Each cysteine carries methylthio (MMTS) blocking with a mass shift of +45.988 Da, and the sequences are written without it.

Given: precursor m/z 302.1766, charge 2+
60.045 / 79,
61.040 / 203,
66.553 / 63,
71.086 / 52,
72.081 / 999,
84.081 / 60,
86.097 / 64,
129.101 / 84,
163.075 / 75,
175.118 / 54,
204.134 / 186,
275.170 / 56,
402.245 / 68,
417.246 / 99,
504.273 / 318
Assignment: VSAAAGK (secure, 99%)
Modified residues: none
Chemical formula: C25H46N8O9
Precursor error: -0.2 ppm
Share of listed intensity explained: 76%
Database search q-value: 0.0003
From protein: Small ribosomal subunit protein uS17A (RPS11A, P0CX47)
Species: Saccharomyces cerevisiae
Neutral mass: 602.339 Da
Order taken from the database: G6-K7
What each peak is:
60.045  imm(S)
72.081  imm(V)
84.081  imm(K-NH3)
129.101  y1-H2O+
204.134  y2+
275.170  y3+
417.246  y5+
504.273  y6+

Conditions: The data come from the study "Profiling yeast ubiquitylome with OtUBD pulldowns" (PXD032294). Organism(s): Saccharomyces cerevisiae. Experimental condition: material: whole cell lysate, affinity pulldown eluate; medium: YPD; time: mid-exponential phase. Protease used: trypsin. Spectra from Q Exactive.